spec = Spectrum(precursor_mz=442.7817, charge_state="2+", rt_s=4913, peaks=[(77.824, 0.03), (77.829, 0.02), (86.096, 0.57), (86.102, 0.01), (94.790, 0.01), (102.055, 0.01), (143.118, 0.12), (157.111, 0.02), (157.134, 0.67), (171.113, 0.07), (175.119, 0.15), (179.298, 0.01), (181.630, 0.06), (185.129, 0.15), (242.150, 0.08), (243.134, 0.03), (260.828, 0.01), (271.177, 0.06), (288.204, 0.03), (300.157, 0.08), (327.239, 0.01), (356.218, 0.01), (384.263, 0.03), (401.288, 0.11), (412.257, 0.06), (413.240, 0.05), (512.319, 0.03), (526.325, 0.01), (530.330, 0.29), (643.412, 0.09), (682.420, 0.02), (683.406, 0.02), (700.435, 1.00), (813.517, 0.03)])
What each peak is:
m/z 175.119: y1+
m/z 288.204: y2+
m/z 401.288: y3+
m/z 530.330: y4+
m/z 700.435: y6+
m/z 813.517: y7+
m/z 185.129: b2+
m/z 271.177: y2-NH3+
m/z 384.263: y3-NH3+
m/z 512.319: y4-H2O+
m/z 682.420: y6-H2O+
m/z 683.406: y6-NH3+
m/z 157.134: a2+
m/z 143.118: int. VA-CO
m/z 171.113: int. VA
m/z 243.134: int. EL
m/z 300.157: int. VAE
m/z 356.218: int. ELL
m/z 413.240: int. LVAE
m/z 86.096: immonium L/I
m/z 102.055: immonium E
Peptide matches:
1) ALVAELLR: 99%
PTMs: none | Precursor mass error: -0.3 ppm | Matched intensity: 89% | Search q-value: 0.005 | Order not shown by the fragments: V3-A4

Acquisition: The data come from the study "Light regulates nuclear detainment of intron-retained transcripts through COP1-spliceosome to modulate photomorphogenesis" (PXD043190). The origin of the sample is Arabidopsis thaliana. The sample: genotype: DCS3 overexpression (HA tag); treatment: immunoprecipitation bait DCS3 (HA tag). The peptides result from digestion with trypsin. Instrument: Orbitrap Fusion (fragmentation by HCD).